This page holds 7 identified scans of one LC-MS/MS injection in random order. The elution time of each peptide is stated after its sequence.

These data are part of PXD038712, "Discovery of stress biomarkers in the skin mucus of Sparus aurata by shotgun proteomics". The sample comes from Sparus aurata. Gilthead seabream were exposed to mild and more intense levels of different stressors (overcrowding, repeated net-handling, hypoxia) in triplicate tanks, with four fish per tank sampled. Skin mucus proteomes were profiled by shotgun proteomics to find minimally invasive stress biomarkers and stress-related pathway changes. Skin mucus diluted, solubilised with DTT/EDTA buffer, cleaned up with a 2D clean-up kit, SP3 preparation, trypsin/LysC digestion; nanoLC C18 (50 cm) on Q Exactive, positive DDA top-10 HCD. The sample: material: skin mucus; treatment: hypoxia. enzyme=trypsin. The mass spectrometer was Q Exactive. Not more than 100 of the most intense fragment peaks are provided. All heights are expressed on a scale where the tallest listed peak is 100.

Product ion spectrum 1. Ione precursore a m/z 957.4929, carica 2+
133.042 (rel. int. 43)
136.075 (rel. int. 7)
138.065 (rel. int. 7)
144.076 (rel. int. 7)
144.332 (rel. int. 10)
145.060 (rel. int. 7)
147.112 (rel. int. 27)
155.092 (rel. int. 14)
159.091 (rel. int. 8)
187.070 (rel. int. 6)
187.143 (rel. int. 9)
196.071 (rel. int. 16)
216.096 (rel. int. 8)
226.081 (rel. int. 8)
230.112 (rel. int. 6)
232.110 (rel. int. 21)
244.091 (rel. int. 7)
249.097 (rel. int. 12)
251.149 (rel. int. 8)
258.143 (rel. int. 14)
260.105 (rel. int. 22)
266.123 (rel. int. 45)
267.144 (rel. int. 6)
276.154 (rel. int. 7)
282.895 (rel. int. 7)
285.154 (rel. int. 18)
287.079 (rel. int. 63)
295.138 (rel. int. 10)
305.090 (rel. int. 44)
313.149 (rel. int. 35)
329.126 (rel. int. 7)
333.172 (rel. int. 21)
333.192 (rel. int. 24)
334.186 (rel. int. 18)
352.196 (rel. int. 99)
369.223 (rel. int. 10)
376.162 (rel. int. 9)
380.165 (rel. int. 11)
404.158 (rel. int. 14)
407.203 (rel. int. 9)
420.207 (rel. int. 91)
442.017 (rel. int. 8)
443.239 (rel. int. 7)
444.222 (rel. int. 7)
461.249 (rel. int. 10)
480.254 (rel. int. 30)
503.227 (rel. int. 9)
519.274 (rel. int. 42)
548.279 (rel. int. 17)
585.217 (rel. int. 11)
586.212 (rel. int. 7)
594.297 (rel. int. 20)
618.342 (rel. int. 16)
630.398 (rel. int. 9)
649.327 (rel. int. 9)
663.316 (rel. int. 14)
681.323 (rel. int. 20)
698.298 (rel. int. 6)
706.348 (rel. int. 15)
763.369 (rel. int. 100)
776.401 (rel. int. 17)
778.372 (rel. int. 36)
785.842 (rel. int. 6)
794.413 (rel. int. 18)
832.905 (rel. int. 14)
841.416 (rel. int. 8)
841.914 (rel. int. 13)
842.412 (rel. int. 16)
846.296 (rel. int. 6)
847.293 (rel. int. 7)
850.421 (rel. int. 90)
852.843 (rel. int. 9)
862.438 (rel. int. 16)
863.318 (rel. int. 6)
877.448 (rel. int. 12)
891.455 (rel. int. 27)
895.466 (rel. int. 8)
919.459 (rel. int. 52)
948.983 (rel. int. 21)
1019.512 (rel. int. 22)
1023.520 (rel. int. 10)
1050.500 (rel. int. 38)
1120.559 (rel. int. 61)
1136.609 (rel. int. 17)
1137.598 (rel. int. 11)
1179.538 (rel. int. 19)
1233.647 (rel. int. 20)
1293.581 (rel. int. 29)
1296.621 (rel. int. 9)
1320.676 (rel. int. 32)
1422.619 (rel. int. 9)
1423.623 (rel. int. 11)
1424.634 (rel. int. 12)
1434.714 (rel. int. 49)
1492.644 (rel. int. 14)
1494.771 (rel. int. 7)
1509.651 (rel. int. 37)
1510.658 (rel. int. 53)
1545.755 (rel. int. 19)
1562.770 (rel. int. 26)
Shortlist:
  TLHQNSITQLC(cam)VVSGEK	99%
Assigned peaks:
imm C(cam) 133.04
y1 147.11
int(GE) 187.07
a2 187.14
int(TQ) 230.11
int(C(cam)V-CO) 232.11
int(LH) 251.15
y2-H2O 258.14
int(C(cam)V) 260.11
int(HQ) 266.12
y2 276.15
y3 333.17
b3-H2O 334.19
b3 352.20
int(HQN) 380.17
y4 420.21
b4 480.25
int(TQLC(cam)) 503.23
y5 519.27
b5 594.30
y6 618.34
b6-H2O 663.32
b6 681.32
b7-H2O 776.40
y7 778.37
b7 794.41
y15-H2O²⁺ 841.42
y15-NH3²⁺ 841.91
y15-NH3²⁺+i 842.41
y15²⁺ 850.42
b8-H2O 877.45
y8 891.46
b8 895.47
y9 1019.51
b9 1023.52
y10 1120.56
b10 1136.61
y11 1233.65
b11 1296.62
y12 1320.68
y13 1434.71
b13 1494.77
y14-NH3 1545.76
y14 1562.77
Probably co-isolated: GSC(cam)VSENEMGVGGTSQWK (2+), giving b2 145.06, b3 305.09, y2 333.19, b4 404.16, y3 461.25, y4 548.28, y5 649.33, y6 706.35, y7 763.37, y8 862.44, b8 863.32, y9 919.46, y10 1050.50, y11 1179.54, y12 1293.58, y13 1422.62, y14 1509.65
RT (min): 63.5

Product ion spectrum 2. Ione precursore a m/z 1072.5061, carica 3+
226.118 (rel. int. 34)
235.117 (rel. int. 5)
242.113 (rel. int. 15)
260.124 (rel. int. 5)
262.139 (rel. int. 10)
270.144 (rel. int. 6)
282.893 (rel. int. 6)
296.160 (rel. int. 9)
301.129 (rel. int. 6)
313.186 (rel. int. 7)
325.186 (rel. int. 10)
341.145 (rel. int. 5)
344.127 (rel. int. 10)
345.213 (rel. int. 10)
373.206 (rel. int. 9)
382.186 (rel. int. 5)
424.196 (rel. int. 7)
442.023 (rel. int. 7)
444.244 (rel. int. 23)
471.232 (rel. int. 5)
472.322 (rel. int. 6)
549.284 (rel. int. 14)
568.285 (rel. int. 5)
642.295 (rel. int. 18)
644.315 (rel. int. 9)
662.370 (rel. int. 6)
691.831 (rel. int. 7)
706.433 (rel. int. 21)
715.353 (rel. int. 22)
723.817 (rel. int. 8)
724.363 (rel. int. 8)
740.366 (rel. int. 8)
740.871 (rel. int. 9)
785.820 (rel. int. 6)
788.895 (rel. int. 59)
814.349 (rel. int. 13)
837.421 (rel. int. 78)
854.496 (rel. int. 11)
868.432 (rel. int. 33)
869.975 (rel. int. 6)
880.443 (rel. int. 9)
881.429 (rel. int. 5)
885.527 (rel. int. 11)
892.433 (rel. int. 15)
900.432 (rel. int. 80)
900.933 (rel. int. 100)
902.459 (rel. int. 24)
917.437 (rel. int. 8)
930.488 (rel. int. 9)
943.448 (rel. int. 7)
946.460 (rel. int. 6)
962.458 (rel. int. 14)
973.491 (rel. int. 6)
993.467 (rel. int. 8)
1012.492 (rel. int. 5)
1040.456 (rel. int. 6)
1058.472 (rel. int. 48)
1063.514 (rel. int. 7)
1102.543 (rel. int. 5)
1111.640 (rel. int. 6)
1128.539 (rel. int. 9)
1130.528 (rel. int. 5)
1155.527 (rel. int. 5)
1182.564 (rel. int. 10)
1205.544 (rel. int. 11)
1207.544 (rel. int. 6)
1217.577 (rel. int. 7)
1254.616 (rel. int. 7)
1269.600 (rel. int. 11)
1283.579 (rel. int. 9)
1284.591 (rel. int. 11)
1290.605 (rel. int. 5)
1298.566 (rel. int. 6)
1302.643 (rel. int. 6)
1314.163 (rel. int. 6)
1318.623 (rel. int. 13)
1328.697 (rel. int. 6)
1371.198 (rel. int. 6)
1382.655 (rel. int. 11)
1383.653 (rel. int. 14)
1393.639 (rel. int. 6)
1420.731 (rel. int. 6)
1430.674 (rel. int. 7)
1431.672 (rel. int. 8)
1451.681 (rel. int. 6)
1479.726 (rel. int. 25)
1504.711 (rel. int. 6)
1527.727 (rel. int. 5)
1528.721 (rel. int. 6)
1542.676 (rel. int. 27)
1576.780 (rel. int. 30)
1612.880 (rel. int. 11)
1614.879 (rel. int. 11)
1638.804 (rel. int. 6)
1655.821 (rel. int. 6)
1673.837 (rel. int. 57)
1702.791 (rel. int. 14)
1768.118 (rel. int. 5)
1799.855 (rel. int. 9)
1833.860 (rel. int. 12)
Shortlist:
  FPHYVAPMDPQVC(cam)PPPLSSSQSMISSLDK	90%
Assigned peaks:
int(PQ) 226.12
int(PH) 235.12
y2 262.14
int(HY) 301.13
int(PQV) 325.19
int(DPQ) 341.15
int(PMD) 344.13
b3 382.19
y4-H2O 444.24
int(HYVA) 471.23
y5 549.28
int(PHYVA) 568.29
b11²⁺ 642.30
b5 644.32
y6 662.37
b12²⁺ 691.83
b6 715.35
y14²⁺ 740.37
y14²⁺+i 740.87
y15²⁺ 788.90
y16²⁺ 837.42
y8 880.44
b8 943.45
b9-H2O 1040.46
b9 1058.47
y21-NH3²⁺ 1128.54
b10 1155.53
y11 1182.56
y12 1269.60
b11 1283.58
b11+i 1284.59
b12 1382.66
b12+i 1383.65
y14 1479.73
b13 1542.68
y15 1576.78
y16-H2O 1655.82
y16 1673.84
b16 1833.86
RT (min): 140.1

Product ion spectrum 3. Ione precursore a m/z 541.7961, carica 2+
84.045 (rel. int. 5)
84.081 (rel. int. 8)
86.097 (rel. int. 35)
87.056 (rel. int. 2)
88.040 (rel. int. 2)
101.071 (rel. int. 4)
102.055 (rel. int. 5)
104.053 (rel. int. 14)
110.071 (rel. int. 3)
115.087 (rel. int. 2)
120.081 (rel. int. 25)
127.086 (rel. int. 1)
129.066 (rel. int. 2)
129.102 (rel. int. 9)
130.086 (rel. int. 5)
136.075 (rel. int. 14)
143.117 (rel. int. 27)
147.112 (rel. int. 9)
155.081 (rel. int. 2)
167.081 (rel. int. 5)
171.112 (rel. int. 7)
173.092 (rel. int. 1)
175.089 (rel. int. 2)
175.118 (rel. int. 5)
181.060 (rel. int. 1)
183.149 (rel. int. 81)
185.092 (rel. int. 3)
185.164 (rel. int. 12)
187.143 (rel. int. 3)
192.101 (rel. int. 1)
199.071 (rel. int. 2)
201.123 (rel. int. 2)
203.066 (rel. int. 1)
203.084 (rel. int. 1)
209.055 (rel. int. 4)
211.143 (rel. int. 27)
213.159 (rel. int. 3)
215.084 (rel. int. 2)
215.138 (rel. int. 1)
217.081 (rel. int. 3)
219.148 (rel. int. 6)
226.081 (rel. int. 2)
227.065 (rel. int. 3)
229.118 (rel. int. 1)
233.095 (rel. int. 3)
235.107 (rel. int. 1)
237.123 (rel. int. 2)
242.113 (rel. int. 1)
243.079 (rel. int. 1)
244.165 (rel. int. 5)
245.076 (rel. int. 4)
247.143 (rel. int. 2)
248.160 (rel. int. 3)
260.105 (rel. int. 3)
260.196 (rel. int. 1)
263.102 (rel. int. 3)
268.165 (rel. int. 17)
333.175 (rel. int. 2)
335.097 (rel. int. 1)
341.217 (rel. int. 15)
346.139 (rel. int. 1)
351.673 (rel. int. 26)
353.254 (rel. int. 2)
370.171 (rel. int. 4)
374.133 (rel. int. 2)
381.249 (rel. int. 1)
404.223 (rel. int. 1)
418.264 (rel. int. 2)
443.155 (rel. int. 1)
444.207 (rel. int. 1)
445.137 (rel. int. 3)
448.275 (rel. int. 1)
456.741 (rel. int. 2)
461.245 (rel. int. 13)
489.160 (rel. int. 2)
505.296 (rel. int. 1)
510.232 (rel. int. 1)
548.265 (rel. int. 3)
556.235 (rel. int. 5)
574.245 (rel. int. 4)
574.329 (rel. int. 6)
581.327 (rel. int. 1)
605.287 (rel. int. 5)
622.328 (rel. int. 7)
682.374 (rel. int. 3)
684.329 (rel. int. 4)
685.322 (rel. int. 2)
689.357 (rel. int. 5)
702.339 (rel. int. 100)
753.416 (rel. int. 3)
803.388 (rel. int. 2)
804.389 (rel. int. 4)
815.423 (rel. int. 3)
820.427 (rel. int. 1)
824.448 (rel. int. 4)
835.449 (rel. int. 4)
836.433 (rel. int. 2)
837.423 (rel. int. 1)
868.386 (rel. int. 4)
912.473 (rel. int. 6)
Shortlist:
  GLPIPGSQGEK	99%
Assigned peaks:
imm E-H2O 84.05
imm K-NH3 84.08
imm L/I 86.10
imm Q 101.07
imm E 102.06
y1-H2O 129.10
y1-NH3 130.09
a2 143.12
y1 147.11
b2 171.11
int(PGS) 242.11
b3 268.17
y3 333.18
y7²⁺ 351.67
a4 353.25
int(PGSQ) 370.17
b4 381.25
y4-NH3 444.21
y9²⁺ 456.74
y5 548.27
int(PGSQGE) 556.24
y6 605.29
y7-H2O 684.33
y7 702.34
y8 815.42
y9 912.47
Probably co-isolated: EDFDIGTQR (2+), giving y1 175.12, b2 245.08, y3 404.22, y4 461.25, y5 574.33, y6 689.36
RT (min): 48.9

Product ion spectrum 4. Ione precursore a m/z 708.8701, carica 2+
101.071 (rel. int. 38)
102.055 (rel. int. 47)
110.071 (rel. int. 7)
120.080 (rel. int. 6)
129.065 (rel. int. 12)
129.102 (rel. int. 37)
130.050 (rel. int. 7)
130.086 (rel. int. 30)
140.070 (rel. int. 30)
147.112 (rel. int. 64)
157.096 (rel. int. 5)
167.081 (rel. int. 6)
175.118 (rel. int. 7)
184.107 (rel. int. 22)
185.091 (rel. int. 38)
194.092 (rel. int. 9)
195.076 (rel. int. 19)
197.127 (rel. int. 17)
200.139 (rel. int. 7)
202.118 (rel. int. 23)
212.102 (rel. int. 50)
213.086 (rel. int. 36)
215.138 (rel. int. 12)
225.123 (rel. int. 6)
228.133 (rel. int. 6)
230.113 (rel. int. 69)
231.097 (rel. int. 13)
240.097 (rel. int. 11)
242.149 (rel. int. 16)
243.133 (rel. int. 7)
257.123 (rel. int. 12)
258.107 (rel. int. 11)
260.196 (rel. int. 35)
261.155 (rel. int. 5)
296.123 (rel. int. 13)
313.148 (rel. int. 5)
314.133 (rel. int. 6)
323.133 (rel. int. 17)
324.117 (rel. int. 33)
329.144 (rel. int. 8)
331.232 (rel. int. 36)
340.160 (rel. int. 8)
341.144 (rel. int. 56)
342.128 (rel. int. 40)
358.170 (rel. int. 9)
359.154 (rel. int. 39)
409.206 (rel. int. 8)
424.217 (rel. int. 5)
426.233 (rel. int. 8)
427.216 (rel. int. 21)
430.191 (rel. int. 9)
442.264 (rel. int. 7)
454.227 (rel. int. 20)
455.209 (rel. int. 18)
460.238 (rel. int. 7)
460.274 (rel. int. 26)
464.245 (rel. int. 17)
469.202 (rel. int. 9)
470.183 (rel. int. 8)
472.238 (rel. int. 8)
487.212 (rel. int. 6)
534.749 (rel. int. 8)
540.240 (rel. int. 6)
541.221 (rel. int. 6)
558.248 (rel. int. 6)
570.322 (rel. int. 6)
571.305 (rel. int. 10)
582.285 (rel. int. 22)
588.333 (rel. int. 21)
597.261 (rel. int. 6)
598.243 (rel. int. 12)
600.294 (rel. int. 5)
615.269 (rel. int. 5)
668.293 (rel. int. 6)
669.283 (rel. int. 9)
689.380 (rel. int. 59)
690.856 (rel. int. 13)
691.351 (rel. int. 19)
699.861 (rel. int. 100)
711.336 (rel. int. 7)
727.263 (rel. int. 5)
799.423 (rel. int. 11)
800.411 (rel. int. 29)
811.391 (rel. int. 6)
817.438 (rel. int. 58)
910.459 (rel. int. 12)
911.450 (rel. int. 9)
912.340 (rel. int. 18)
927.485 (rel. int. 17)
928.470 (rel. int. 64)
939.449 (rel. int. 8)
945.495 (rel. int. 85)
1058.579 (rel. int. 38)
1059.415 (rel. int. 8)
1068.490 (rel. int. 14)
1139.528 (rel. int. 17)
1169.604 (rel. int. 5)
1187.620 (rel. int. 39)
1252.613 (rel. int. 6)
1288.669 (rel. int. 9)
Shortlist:
  QTEIQQTQEALK	99%
Assigned peaks:
a1 101.07
imm E 102.06
y1-H2O 129.10
y1-NH3 130.09
y1 147.11
a2 202.12
b2-H2O 212.10
b2-NH3 213.09
int(EI-CO) 215.14
int(EI-H2O) 225.12
b2 230.11
int(TE) 231.10
int(QE-H2O) 240.10
int(IQ) 242.15
int(EI) 243.13
int(QQ) 257.12
int(QE) 258.11
y2 260.20
int(QEA) 329.14
y3 331.23
int(QQT-H2O) 340.16
b3-H2O 341.14
b3-NH3 342.13
int(QQT) 358.17
b3 359.15
int(TQEA) 430.19
y4-H2O 442.26
b4-H2O 454.23
b4-NH3 455.21
y4 460.27
y8-H2O²⁺ 464.25
b4 472.24
int(QTQE) 487.21
y5-H2O 570.32
y5-NH3 571.31
b5-H2O 582.29
y5 588.33
b5 600.29
y6 689.38
parent-H2O²⁺ 699.86
y7-H2O 799.42
y7-NH3 800.41
b7-H2O 811.39
y7 817.44
y8-H2O 927.49
y8-NH3 928.47
b8-H2O 939.45
y8 945.50
y9 1058.58
b9-H2O 1068.49
b10-H2O 1139.53
y10-H2O 1169.60
y10 1187.62
b11-H2O 1252.61
y11 1288.67
RT (min): 38.6

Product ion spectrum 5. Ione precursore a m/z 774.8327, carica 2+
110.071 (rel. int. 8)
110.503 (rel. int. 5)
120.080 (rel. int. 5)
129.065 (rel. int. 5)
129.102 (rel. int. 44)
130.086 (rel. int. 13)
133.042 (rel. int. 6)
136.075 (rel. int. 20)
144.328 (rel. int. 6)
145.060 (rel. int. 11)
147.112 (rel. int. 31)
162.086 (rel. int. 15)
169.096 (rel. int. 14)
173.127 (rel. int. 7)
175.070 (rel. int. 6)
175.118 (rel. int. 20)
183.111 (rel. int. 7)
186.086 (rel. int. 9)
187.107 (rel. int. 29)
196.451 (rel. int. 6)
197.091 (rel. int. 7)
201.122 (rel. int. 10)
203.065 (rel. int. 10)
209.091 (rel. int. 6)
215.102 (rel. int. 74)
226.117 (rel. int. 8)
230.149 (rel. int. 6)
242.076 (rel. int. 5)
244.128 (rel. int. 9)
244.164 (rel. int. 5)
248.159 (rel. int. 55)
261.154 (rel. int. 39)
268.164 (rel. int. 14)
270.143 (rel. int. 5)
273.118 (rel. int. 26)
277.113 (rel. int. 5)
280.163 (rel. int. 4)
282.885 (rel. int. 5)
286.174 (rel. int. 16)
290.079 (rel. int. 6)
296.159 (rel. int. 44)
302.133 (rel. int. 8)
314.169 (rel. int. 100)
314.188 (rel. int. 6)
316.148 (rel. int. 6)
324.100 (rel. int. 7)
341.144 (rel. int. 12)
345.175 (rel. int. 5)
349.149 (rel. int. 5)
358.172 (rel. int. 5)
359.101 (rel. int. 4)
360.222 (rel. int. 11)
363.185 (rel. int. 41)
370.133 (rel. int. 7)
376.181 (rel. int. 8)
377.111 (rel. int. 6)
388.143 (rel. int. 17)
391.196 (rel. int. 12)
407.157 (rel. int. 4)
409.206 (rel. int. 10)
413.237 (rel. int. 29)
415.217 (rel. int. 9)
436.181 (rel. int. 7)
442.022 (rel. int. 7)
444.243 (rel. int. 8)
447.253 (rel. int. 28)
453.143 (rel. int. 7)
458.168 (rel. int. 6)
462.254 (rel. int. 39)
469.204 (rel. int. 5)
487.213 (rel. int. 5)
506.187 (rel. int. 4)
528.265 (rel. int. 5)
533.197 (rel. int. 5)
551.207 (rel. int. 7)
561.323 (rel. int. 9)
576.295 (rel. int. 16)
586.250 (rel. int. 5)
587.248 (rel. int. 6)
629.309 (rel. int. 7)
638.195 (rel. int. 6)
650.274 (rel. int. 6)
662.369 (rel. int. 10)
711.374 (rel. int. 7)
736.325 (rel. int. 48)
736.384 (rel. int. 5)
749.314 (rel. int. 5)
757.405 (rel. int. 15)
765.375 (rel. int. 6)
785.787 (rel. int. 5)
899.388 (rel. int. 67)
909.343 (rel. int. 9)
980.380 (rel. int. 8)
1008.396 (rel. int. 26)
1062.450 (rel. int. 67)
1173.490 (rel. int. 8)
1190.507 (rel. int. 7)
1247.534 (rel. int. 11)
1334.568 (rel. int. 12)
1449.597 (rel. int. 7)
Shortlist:
  VDSGQYYC(cam)ESVNK	99%
Assigned peaks:
y1-H2O 129.10
y1-NH3 130.09
imm C(cam) 133.04
imm Y 136.08
y1 147.11
a2 187.11
b2-H2O 197.09
b2 215.10
y2-NH3 244.13
y2 261.15
int(SGQ) 273.12
b3 302.13
int(ESV) 316.15
b4-H2O 341.14
int(GQY) 349.15
int(C(cam)ES-H2O) 359.10
y3 360.22
int(C(cam)ES) 377.11
int(DSGQ) 388.14
int(SGQY) 436.18
y4 447.25
int(YC(cam)E) 453.14
b5-H2O 469.20
b5 487.21
y5 576.30
y9-NH3²⁺ 587.25
b6 650.27
y6 736.33
y7 899.39
y8 1062.45
y9-NH3 1173.49
y9 1190.51
y10 1247.53
y11 1334.57
y12 1449.60
RT (min): 37.0

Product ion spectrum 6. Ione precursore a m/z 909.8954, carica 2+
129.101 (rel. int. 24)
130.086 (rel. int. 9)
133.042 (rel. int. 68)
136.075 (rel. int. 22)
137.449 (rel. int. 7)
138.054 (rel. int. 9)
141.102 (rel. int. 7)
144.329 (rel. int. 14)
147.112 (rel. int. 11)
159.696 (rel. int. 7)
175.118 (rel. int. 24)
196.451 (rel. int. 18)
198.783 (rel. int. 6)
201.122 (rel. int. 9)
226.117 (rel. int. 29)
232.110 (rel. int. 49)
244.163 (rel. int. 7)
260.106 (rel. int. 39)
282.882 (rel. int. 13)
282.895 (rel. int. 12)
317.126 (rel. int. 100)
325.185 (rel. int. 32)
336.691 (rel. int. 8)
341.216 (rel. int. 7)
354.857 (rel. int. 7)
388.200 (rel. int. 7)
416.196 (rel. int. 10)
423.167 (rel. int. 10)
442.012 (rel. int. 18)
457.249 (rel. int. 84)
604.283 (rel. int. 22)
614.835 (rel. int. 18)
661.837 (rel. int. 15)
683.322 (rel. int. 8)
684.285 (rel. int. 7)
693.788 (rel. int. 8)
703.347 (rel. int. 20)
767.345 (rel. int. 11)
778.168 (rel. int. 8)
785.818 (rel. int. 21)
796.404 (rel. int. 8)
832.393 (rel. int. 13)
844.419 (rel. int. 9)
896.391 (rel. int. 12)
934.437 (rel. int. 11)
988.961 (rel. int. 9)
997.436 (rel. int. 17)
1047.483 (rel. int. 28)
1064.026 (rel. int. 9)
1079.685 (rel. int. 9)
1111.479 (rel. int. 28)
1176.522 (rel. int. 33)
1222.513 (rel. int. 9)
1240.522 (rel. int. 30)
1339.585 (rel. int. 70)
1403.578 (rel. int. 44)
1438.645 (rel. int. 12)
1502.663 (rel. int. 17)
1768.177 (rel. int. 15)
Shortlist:
  GVC(cam)VYENTEYM(ox)PNAR	99%
Assigned peaks:
a2 129.10
imm C(cam) 133.04
imm Y 136.08
y1 175.12
b3 317.13
a4 388.20
b4 416.20
int(C(cam)VY) 423.17
y4 457.25
y5 604.28
y11-NH3²⁺ 693.79
y6-CH4SO 703.35
y6 767.35
y7-CH4SO 832.39
y7 896.39
y8 997.44
y9-CH4SO 1047.48
y9 1111.48
y10-CH4SO 1176.52
y10-H2O 1222.51
y10 1240.52
y11-CH4SO 1339.59
y11 1403.58
y12-CH4SO 1438.65
y12 1502.66
RT (min): 55.6

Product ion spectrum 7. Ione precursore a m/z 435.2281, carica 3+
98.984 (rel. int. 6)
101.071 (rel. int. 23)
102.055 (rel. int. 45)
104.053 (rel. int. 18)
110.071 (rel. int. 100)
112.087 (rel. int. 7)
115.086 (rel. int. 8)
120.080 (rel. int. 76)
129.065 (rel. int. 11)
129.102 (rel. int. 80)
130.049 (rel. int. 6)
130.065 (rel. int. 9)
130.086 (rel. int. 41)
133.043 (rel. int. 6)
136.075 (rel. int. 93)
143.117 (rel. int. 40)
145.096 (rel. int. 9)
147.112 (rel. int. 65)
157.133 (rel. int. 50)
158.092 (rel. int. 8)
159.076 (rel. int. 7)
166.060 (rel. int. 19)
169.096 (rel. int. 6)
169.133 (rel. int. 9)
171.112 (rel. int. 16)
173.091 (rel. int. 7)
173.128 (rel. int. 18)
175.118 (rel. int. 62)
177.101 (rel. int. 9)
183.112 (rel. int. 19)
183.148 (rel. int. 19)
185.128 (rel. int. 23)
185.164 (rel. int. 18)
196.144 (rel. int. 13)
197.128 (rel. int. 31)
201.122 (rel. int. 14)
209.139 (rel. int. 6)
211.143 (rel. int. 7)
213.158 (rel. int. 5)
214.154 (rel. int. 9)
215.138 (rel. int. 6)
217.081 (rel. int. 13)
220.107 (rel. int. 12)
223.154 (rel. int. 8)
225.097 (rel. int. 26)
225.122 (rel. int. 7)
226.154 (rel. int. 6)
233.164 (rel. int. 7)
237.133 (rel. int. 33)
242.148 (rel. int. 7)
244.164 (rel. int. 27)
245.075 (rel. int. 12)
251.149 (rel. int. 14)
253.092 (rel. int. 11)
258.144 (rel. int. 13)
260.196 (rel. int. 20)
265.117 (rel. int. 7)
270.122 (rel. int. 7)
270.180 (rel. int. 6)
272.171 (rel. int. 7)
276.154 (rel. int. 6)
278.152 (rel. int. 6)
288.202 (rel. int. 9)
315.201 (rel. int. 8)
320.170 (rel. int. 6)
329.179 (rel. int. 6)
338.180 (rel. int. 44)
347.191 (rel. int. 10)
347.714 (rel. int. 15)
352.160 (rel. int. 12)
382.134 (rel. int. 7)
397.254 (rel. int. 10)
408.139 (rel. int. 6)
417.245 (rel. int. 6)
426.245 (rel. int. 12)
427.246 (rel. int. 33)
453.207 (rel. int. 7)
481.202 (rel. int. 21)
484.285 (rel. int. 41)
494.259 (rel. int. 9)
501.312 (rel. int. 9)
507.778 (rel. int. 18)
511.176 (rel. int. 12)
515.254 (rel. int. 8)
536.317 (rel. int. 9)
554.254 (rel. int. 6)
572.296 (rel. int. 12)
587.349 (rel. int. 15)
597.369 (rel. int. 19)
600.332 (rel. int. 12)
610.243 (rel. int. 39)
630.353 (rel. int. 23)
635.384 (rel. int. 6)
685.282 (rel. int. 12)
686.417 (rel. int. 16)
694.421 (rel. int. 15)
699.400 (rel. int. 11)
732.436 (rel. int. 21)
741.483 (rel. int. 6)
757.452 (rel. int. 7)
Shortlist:
  VHDEEPLSHLK	99%
Assigned peaks:
imm E 102.06
imm H 110.07
y1-H2O 129.10
y1-NH3 130.09
y1 147.11
a2 209.14
b2 237.13
y2 260.20
int(LSH-H2O) 320.17
int(LSH) 338.18
y6²⁺ 347.71
b3 352.16
int(HDE) 382.13
y3 397.25
a4 453.21
b4 481.20
y4 484.29
int(HDEE) 511.18
y5 597.37
b5 610.24
y6 694.42
RT (min): 37.9